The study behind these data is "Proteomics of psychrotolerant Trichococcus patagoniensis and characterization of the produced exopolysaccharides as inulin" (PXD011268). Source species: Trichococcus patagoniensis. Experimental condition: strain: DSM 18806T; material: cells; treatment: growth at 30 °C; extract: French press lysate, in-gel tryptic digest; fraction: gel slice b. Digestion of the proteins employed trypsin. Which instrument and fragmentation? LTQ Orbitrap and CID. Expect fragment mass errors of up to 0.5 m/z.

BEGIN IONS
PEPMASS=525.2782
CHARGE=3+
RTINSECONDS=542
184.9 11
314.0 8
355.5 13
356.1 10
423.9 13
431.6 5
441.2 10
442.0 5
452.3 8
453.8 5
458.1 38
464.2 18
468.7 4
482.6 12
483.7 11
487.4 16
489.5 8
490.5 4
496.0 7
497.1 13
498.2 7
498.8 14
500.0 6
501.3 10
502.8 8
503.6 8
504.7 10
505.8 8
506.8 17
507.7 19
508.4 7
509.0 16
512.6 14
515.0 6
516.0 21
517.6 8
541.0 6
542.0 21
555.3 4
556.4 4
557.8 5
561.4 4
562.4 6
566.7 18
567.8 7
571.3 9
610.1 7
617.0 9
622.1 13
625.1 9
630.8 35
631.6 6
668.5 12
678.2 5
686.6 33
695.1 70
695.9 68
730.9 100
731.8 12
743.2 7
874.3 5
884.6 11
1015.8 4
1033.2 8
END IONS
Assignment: LAEQVEEKSEKQR
Confidence in the match: very high
Chemical formula: C65H112N20O25
Matched intensity: 42%
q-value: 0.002
Taxon: Trichococcus patagoniensis
Precursor neutral mass: 1572.813 Da
Order not fixed by the main ion series: E6-S9, E10-R13
Labelled peaks: 730.9 y(12)++, 695.1 y(11)++, 458.1 y(11)-H2O+++, 630.8 y(10)++, 686.6 y(11)-H2O++, 507.7 b(9)++, 566.7 y(9)++, 464.2 b(8)++ or y(11)+++, 498.8 b(9)-H2O++, 622.1 y(10)-H2O++, 314.0 b(3), 517.6 y(8)++, 557.8 y(9)-H2O++